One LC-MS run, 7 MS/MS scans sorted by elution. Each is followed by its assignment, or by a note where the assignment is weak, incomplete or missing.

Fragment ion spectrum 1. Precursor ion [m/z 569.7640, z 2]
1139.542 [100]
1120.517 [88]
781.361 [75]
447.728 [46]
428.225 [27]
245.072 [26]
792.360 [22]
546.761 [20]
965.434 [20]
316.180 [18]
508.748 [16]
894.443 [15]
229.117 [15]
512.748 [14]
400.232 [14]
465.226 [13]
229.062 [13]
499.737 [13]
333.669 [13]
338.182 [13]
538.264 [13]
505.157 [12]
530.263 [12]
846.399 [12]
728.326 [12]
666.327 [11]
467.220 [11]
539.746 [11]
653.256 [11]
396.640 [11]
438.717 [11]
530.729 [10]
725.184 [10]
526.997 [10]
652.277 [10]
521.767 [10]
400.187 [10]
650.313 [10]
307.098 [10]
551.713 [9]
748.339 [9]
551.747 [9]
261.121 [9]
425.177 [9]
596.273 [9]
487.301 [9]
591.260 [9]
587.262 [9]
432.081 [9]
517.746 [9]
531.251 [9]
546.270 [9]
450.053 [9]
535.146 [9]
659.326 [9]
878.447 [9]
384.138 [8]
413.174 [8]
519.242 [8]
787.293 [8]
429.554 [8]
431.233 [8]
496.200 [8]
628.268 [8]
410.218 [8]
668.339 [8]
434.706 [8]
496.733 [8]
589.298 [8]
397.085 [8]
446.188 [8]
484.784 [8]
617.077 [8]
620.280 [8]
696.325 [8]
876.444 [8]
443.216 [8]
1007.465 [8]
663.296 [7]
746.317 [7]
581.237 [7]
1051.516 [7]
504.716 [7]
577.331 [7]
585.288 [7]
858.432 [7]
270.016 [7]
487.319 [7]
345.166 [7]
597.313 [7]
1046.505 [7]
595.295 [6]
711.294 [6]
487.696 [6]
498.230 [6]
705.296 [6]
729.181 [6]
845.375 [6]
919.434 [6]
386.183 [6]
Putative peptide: no peptide assigned

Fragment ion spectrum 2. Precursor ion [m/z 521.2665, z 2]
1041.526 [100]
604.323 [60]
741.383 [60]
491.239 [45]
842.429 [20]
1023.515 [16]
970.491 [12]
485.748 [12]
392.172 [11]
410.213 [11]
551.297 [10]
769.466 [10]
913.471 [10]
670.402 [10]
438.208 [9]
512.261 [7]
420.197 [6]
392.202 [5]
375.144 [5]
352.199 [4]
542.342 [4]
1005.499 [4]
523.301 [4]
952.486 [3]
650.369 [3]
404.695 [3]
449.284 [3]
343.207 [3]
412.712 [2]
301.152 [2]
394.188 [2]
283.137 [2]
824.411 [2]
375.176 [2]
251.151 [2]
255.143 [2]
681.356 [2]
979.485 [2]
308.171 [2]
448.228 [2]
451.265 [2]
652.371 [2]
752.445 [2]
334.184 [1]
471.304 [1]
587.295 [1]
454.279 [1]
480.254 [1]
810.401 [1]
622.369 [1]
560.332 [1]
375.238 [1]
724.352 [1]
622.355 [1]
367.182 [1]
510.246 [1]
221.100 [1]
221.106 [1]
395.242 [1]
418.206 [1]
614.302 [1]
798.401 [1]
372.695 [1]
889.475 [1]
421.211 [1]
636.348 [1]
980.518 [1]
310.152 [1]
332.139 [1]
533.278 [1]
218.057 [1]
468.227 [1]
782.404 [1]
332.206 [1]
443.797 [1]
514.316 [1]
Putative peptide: AGATHLVC[Carbamidomethyl]GR
Confidence: firm
Peak assignments: 251.151: internal HL, 283.137: b4-H2O, 301.152: b4, 310.152: internal ATH, 352.199: internal THL, 375.144: y3-NH3, 392.172: y3, 410.213: a5, 412.712: y7-H2O++, 420.197: b5-H2O, 438.208: b5, 448.228: y8-H2O++, 451.265: internal THLV, 485.748: y9++, 491.239: y4, 512.261: precursor-H2O++, 523.301: a6, 533.278: b6-H2O, 551.297: b6, 587.295: y5-NH3, 604.323: y5, 622.369: a7, 650.369: b7, 724.352: y6-NH3, 741.383: y6, 782.404: a8, 810.401: b8, 824.411: y7-H2O, 842.429: y7, 913.471: y8, 952.486: y9-H2O, 970.491: y9, 1041.526: precursor

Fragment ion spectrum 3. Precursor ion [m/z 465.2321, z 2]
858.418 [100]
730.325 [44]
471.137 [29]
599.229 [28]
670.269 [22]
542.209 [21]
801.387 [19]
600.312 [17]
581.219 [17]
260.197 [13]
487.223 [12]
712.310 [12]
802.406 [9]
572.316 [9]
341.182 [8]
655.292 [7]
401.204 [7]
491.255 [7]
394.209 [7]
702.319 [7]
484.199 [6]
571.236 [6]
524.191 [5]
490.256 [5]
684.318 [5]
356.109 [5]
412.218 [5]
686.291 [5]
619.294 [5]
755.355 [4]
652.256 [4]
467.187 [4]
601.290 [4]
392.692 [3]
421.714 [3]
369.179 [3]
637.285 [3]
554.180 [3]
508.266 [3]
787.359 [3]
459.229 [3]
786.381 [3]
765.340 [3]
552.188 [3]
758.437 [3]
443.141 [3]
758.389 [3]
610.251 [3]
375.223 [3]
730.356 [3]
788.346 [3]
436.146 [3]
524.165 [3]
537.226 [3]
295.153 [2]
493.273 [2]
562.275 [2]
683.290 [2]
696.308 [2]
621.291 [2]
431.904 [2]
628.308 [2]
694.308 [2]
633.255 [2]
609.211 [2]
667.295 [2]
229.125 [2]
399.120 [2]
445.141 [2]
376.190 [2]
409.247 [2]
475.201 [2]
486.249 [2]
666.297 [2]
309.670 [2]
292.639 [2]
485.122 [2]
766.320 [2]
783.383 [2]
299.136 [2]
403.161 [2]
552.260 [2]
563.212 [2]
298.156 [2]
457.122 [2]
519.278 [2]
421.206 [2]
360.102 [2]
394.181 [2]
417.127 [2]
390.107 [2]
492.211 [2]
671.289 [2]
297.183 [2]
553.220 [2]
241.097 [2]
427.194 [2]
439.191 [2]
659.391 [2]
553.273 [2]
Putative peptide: AGVT[Dehydrated]EDDLK
Confidence: good
Peak assignments: 260.197: y2, 360.102: internal EDD, 369.179: internal GVT[Dehydrated]E, 375.223: y3, 392.692: y7-NH3++, 401.204: y7++, 421.206: y8-NH3++, 443.141: internal T[Dehydrated]EDD, 490.256: y4, 537.226: b6-H2O, 601.290: y5-H2O, 619.294: y5, 652.256: b7-H2O, 670.269: b7, 684.318: y6-H2O, 702.319: y6, 765.340: b8-H2O, 783.383: y7-H2O, 801.387: y7, 858.418: y8

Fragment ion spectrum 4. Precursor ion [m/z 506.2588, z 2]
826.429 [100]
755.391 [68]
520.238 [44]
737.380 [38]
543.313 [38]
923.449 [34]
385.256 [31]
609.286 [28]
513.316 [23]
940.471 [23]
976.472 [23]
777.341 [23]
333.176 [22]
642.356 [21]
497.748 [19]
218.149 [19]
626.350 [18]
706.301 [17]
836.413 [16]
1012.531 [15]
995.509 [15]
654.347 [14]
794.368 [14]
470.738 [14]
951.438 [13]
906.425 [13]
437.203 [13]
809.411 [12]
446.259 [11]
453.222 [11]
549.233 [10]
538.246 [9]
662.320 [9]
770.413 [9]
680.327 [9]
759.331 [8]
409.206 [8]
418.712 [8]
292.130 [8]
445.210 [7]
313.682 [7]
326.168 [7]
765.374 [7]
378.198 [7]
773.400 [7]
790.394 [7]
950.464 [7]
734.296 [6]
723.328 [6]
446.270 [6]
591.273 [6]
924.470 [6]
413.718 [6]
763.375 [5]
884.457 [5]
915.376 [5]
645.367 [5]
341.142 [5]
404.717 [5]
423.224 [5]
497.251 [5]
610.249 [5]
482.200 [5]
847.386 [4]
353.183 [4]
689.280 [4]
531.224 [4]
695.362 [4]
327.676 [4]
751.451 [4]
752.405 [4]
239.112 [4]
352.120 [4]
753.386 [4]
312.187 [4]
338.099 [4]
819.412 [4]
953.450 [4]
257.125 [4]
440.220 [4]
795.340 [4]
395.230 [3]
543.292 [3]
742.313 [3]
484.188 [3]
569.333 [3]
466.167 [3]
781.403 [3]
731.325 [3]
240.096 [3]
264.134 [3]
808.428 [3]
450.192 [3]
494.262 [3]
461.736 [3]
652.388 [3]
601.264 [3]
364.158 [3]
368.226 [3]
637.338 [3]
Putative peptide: ANAET[Dehydrated]PLDAK
Confidence: good
Peak assignments: 218.149: y2, 239.112: b3-H2O, 240.096: b3-NH3, 257.125: b3, 313.682: y6++, 326.168: internal PLD, 333.176: y3, 378.198: y7++, 404.717: y8-H2O++, 409.206: internal T[Dehydrated]PLD, 413.718: y8++, 423.224: internal ET[Dehydrated]PL, 446.259: y4, 461.736: y9-H2O++, 470.738: y9++, 497.251: precursor-H2O++, 497.748: precursor-NH3++, 543.313: y5, 549.233: b6-NH3, 626.350: y6, 737.380: y7-H2O, 755.391: y7, 777.341: b8-NH3, 794.368: b8, 826.429: y8, 847.386: b9-H2O, 923.449: y9-NH3, 940.471: y9

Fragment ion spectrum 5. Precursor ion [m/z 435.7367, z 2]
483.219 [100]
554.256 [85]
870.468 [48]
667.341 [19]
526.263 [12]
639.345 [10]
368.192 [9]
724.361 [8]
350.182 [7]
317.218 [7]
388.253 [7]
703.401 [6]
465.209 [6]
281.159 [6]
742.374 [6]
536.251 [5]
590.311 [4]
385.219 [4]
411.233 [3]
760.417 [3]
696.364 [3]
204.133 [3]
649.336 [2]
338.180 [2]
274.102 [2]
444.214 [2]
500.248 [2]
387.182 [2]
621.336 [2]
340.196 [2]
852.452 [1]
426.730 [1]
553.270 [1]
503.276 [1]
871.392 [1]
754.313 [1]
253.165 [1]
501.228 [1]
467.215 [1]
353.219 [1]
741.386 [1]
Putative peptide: unidentified

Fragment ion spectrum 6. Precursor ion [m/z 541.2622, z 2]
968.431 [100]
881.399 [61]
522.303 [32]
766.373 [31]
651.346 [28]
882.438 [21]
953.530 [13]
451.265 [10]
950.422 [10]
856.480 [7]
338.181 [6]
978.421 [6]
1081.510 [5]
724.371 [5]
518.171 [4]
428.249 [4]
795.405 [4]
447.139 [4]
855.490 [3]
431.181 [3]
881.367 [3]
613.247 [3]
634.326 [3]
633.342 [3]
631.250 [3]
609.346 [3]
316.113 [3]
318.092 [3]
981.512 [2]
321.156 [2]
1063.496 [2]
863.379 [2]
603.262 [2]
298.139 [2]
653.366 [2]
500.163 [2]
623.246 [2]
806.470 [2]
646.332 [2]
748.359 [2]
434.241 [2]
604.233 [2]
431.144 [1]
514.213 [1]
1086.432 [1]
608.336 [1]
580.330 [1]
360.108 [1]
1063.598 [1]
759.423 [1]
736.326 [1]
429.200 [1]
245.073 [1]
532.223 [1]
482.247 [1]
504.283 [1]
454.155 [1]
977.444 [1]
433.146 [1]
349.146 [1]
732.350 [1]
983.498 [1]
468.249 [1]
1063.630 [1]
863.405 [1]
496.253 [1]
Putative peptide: ISDDEALYR
Confidence: firm
Peak assignments: 298.139: b3-H2O, 316.113: internal DEA, 318.092: internal SDD, 321.156: y2-NH3, 338.181: y2, 429.200: internal DEAL, 431.144: internal DDEA, 431.181: b4, 434.241: y3-NH3, 451.265: y3, 522.303: y4, 603.262: a6, 613.247: b6-H2O, 631.250: b6, 651.346: y5, 748.359: y6-H2O, 766.373: y6, 881.399: y7, 950.422: y8-H2O, 968.431: y8, 1081.510: precursor

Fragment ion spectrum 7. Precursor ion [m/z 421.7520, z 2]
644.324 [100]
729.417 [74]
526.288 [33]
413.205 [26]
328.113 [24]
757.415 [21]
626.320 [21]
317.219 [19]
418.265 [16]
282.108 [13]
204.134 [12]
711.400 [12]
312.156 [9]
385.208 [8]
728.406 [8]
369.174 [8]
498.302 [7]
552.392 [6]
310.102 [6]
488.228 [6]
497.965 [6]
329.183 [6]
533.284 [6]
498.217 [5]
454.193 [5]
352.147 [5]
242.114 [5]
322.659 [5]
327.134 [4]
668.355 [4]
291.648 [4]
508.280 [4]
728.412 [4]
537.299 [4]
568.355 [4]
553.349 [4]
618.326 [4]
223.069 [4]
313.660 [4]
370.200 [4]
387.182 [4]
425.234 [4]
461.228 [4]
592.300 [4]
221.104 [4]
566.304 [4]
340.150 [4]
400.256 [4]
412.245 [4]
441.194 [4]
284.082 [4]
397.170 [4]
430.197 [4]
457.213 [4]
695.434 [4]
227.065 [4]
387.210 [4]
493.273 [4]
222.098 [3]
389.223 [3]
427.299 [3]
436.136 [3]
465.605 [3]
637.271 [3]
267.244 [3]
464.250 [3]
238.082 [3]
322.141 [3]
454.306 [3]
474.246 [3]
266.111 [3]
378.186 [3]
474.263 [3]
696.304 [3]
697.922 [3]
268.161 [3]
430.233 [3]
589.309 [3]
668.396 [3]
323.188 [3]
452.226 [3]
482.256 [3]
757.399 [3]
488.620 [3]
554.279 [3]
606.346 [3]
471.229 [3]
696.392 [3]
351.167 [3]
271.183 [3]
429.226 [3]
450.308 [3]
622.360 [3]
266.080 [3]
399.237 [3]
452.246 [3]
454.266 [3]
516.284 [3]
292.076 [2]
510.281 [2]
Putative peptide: LLT[Dehydrated]DTLGK
Confidence: good
Peak assignments: 204.134: y2, 312.156: internal LT[Dehydrated]D, 317.219: y3, 400.256: y4-H2O, 413.205: internal LT[Dehydrated]DT, 418.265: y4, 425.234: b4, 508.280: b5-H2O, 526.288: b5, 533.284: y5, 668.396: a7, 696.392: b7, 711.400: y7-H2O, 729.417: y7

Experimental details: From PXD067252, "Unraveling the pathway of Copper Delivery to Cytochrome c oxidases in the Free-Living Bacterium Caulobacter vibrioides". The sample was sourced from Caulobacter vibrioides NA1000. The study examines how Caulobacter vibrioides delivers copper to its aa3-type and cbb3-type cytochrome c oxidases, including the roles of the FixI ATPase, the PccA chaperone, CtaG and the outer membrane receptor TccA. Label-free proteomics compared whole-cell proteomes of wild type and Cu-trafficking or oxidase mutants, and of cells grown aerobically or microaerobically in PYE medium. Peptides were generated by digestion with trypsin. Spectra were acquired on timsTOF Pro.